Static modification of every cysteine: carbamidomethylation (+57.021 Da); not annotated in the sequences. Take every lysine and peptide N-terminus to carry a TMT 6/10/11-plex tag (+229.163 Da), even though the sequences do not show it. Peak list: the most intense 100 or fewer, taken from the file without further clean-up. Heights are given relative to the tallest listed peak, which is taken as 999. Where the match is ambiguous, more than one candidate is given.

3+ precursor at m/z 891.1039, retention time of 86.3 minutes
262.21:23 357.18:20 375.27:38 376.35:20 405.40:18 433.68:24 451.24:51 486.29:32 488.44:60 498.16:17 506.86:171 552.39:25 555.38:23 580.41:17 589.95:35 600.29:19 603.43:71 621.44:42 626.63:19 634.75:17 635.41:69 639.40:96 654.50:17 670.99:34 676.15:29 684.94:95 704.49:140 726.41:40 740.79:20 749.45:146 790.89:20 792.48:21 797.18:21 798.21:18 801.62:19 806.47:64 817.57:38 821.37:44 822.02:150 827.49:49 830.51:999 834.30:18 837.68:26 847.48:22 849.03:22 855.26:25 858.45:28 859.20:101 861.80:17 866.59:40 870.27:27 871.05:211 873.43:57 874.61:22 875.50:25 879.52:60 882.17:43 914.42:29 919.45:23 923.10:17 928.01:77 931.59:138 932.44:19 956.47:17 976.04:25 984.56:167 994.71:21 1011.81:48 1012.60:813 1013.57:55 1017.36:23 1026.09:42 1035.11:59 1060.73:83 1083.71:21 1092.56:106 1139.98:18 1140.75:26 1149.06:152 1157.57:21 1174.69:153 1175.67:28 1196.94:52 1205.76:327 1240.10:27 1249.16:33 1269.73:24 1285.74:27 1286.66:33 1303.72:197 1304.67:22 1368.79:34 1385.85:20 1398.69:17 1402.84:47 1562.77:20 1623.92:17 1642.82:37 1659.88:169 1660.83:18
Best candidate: HANSSTGQPCVENENLTDLISR
Conf.: very high
Other contenders: none found
Modifications: only the fixed ones | Formula: C106[13C]4H180N33[15N]O41S | Protein: Protein lin-9 homolog (LIN9, Q5TKA1) | Neutral mass: 2670.290 Da
Labelled peaks: 262.21 is y2, 375.27 is y3, 488.44 is y4, 603.43 is y5, 704.49 is y6, 817.57 is y7, 931.59 is y8, 1174.69 is y10, 1303.72 is y11, 1402.84 is y12, 1562.77 is y13, 1659.88 is y14, 830.51 is y14^2+, 552.39 is b3, 639.40 is b4, 726.41 is b5, 827.49 is b6, 1012.60 is b8, 506.86 is b8^2+, 555.38 is b9^2+, 1269.73 is b10, 635.41 is b10^2+, 1368.79 is b11, 684.94 is b11^2+, 749.45 is b12^2+, 806.47 is b13^2+, 871.05 is b14^2+, 928.01 is b15^2+, 1035.11 is b17^2+, 1149.06 is b19^2+, 1205.76 is b20^2+, 1249.16 is b21^2+, 1285.74 is y11-H2O, 1286.66 is y11-NH3, 1642.82 is y14-NH3, 621.44 is b4-H2O, 866.59 is b7-H2O, 1026.09 is b17-H2O^2+, 984.56 is b16^2+ or a8, 1060.73 is y9 or y19^2+, 1092.56 is b18^2+ or b9-NH3, 932.44 is y8 13C, 1013.57 is b8 13C, 1175.67 is y10 13C, 1304.67 is y11 13C, 1660.83 is y14 13C

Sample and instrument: The sample is from Homo sapiens. Sample details: run type: fraction series; strain: Jurkat; material: cells; health: T-cell acute lymphoblastic leukemia cell line; time: 4 hours; tmt channels: vehicle (DMSO) x3, ALV1 1 µM, ALV2 1 µM; fraction: 15. Protein cleavage by trypsin. Acquired on Orbitrap Fusion Lumos with CID. Fragments were measured at unit resolution, so match them within 0.5 m/z.